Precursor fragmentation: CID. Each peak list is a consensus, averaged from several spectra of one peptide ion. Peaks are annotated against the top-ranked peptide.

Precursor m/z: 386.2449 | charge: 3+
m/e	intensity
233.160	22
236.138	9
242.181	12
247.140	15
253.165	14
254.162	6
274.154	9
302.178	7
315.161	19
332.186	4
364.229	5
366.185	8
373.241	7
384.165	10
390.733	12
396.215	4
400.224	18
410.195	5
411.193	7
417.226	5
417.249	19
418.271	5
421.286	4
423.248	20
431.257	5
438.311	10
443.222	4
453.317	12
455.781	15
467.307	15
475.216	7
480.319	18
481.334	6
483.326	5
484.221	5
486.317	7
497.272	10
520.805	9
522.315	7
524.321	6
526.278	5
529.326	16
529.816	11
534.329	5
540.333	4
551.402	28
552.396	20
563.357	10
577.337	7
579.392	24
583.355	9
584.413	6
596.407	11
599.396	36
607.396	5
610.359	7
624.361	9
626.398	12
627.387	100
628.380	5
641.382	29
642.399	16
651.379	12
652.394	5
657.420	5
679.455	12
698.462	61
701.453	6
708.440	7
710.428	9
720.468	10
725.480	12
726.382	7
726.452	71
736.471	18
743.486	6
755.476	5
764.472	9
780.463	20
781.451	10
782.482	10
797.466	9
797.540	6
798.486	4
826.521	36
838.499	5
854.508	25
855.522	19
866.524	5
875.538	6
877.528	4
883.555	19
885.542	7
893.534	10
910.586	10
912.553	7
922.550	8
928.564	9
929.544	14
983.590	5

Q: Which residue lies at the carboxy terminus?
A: Lysine, symbol K.

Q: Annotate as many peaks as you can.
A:
247.140 b(2)
315.161 y(3)-NH3
332.186 y(3)
390.733 y(7)-NH3 2+
431.257 y(4)
455.781 y(8) 2+
497.272 b(9)-NH3 2+
520.805 y(9)-NH3 2+
529.326 y(9) 2+
624.361 y(6)-NH3
641.382 y(6)
698.462 a(6)
708.440 b(6)-H2O
726.452 b(6)
780.463 y(7)-NH3
797.466 y(7)
893.534 y(8)-NH3
910.586 y(8)

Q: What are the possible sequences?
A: VFIRPLVQGK
Est. probability: 99%
Also possible: nothing close

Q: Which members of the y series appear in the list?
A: y3, y4, y6, y7, y8 and y9.